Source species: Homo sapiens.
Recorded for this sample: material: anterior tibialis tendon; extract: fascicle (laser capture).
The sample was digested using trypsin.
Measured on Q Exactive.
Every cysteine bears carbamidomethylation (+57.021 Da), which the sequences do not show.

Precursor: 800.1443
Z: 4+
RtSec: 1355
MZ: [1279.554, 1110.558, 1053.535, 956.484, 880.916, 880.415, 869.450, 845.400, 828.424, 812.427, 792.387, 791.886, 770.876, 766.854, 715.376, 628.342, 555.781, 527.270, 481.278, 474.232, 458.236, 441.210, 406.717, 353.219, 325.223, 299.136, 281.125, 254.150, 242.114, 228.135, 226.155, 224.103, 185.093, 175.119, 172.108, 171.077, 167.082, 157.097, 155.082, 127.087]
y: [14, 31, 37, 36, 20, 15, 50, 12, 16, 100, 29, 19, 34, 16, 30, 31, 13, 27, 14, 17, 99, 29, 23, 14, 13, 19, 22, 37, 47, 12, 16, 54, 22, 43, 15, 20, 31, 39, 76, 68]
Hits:
1. GPSGPP[Oxidation]GP[Oxidation]DGNKGEPGVVGAVGTAGPSGPSGLPGER, long shot, 10%
2. GPSGP[Oxidation]P[Oxidation]GPDGNKGEPGVVGAVGTAGPSGPSGLPGER, long shot, 10%
3. GPSGPP[Oxidation]GPDGNKGEP[Oxidation]GVVGAVGTAGPSGPSGLPGER, long shot, 10%
4. something else, likely, 70%
The peaks do not settle the modification site.
Marked peaks, taking the likeliest candidate:
a2: 127.087
b2: 155.082
internal GV: 157.097
internal PS-H2O: 167.082
internal P[Oxidation]G: 171.077
y1: 175.119
internal PS: 185.093
b3-H2O: 224.103
internal VGA: 228.135
b3: 242.114
internal PGV: 254.150
b4-H2O: 281.125
b4: 299.136
internal PGVV: 353.219
y8++: 406.717
y4-NH3: 441.210
y4: 458.236
internal PGVVGA: 481.278
y11++: 527.270
y12++: 555.781
y6: 628.342
y7: 715.376
b17++: 766.854
y8: 812.427
y9: 869.450
b20++: 880.415
b20++ 13C: 880.916
y10: 956.484
y11: 1053.535
y12: 1110.558
b14: 1279.554